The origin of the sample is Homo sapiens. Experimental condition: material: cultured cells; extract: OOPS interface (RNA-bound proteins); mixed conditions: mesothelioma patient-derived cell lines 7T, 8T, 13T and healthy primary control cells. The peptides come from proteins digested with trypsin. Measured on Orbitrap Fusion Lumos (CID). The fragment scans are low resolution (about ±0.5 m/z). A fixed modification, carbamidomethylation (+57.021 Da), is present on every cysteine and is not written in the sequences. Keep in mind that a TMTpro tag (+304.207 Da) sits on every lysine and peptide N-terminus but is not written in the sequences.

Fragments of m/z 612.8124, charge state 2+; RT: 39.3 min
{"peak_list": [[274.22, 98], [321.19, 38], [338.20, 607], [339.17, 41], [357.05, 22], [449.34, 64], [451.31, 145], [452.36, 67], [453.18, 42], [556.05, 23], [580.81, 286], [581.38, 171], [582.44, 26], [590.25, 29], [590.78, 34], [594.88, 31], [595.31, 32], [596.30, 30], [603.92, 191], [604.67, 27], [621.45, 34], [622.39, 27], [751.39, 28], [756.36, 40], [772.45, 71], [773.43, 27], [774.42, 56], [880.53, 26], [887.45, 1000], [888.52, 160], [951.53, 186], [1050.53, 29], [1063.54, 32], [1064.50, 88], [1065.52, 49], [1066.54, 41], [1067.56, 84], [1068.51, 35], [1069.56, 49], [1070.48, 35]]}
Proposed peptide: GSPPEDYR (prob. 98%)
PTMs: only the fixed ones | Error: -0.4 ppm | Matched intensity: 54% | Bonds covered: 4 of 7 | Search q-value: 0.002 | From protein: RNA-binding protein 34 (RBM34, P42696) | Location: 27-34 | Order not shown by the fragments: G1-S2, P3-E5
Fragment ions:
y2-NH3: 321.19
y2: 338.20
b2: 449.34
y3: 453.18
prec-H2O²⁺: 603.92
b5: 772.45
b5 isotope: 773.43
b6: 887.45
b6 isotope: 888.52
b7: 1050.53